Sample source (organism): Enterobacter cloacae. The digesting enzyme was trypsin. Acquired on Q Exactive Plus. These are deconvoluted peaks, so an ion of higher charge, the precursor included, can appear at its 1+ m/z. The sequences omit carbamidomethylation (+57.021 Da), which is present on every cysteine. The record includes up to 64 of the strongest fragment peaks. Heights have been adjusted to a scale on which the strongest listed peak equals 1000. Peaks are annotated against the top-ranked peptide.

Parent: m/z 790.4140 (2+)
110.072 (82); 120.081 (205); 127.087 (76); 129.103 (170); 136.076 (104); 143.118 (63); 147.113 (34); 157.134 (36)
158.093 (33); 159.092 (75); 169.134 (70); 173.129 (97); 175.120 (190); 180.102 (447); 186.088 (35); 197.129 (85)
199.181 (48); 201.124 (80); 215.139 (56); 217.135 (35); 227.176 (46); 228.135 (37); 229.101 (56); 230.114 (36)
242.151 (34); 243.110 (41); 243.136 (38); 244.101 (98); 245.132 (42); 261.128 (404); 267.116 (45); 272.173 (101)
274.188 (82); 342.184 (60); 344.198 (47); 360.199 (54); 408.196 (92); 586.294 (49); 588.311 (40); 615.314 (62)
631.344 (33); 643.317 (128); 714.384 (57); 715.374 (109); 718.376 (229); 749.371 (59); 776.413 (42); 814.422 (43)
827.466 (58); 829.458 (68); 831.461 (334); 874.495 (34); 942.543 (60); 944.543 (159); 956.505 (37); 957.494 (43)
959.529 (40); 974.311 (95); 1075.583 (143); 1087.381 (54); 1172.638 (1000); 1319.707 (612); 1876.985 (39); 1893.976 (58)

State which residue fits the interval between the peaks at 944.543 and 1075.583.
Difference 131.040, in line with methionine (M) (residue mass 131.040).

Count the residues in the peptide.
13 amino acid residues.

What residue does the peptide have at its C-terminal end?
It is arginine (R).

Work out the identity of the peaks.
{"y1": 175.120, "y2": 274.188, "y5": 631.344, "y6": 718.376, "y7": 831.461, "y8": 944.543, "y9": 1075.583, "y10": 1172.638, "y11": 1319.707, "b2": 261.128, "b3": 408.196, "b6": 749.371, "y1-NH3": 158.093, "b2-CH4SO": 197.129, "b3-CH4SO": 344.198, "int(IS-CO)": 173.129, "int(II-CO)": 199.181, "int(IS)": 201.124, "int(FP-CO)": 217.135, "int(II)": 227.176, "int(PM)": 229.101, "int(FP)": 245.132, "int(PMI)": 342.184, "imm F": 120.081}

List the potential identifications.
IM[Oxidation]FPMIISVEEVR (firm, 99%)